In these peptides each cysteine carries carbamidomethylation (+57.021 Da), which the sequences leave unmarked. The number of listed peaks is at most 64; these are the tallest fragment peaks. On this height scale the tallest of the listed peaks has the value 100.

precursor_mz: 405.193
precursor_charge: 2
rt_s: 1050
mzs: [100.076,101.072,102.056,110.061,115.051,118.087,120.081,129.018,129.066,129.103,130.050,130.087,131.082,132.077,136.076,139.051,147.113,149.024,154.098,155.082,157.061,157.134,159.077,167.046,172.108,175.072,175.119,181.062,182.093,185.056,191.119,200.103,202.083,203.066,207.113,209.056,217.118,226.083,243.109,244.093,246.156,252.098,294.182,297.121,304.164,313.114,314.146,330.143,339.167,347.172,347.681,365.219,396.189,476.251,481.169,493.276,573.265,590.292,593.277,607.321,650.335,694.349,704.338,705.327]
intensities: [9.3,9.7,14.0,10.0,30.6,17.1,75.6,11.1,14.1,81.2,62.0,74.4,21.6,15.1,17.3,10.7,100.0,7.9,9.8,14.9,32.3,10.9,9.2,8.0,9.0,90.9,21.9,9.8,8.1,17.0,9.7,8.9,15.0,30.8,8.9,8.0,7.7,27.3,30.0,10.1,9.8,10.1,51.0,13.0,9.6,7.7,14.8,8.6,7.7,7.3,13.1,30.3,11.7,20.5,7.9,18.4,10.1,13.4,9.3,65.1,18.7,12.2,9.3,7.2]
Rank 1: DSNQAFK
Certainty: 99%
Cleavages seen: 6 of 6; Organism: Brugia malayi; Measured neutral mass: 808.371 Da
Fragment annotation: imm Q at 101.072, imm F at 120.081, y1-H2O+ at 129.103, y1-NH3+ at 130.087, y1+ at 147.113, int QA-CO at 172.108, a2+ at 175.072, b2-H2O+ at 185.056, int QA at 200.103, int SN at 202.083, b2+ at 203.066, int NQ at 243.109, y2+ at 294.182, y5++ at 304.164, int NQA at 314.146, int SNQ at 330.143, y6-NH3++ at 339.167, int QAF at 347.172, y6++ at 347.681, y3+ at 365.219, precursor-H2O++ at 396.189, y4-NH3+ at 476.251, y4+ at 493.276, y5-NH3+ at 590.292, y5+ at 607.321, y6+ at 694.349

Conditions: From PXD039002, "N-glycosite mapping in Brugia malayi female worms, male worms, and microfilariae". Organism(s): Brugia malayi. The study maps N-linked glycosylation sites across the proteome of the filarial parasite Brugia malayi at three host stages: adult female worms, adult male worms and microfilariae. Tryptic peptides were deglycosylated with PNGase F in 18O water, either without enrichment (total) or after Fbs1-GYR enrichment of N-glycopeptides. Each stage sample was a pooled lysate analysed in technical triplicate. The sample: material: whole worms; time: adult male; treatment: PNGase F deglycosylation in 18O water; extract: total tryptic peptides (no enrichment). The proteins underwent trypsin digestion. MS instrument: Q Exactive.